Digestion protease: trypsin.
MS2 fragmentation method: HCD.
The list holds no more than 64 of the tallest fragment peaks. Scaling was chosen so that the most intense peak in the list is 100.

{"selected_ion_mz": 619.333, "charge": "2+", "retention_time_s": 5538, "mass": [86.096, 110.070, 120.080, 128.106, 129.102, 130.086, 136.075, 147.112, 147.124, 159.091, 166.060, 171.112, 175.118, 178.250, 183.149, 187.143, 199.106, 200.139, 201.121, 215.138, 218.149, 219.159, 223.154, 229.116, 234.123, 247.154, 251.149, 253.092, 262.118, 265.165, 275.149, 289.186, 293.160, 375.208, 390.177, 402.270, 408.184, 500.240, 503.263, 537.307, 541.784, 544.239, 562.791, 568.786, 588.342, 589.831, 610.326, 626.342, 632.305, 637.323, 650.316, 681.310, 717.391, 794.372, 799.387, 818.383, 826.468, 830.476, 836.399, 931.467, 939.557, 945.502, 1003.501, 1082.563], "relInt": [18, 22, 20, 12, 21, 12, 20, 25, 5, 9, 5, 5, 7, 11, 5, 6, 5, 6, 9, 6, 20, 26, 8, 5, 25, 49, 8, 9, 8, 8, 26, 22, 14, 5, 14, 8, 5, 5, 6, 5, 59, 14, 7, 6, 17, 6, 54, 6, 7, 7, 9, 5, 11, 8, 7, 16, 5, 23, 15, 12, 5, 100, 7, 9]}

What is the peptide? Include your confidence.
[Acetyl]-LHDLEWIAAK (prob. 85%)

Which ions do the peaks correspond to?
147.112 = y1, 218.149 = y2, 289.186 = y3, 402.270 = y4, 588.342 = y5, 717.391 = y6, 830.476 = y7, 945.502 = y8, 1082.563 = y9, 541.784 = y9^2+, 293.160 = b2, 408.184 = b3, 650.316 = b5, 836.399 = b6, 129.102 = y1-18, 130.086 = y1-17, 200.139 = y2-18, 201.121 = y2-17, 275.149 = b2-18, 390.177 = b3-18, 503.263 = b4-18, 632.305 = b5-18, 818.383 = b6-18, 931.467 = b7-18, 128.106 = a1, 265.165 = a2, 610.326 = precursor-18^2+, 229.116 = internal DL, 253.092 = internal HD, 544.239 = internal DLEW, 86.096 = immonium L/I, 110.070 = immonium H, 159.091 = immonium W

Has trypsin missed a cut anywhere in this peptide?
Zero.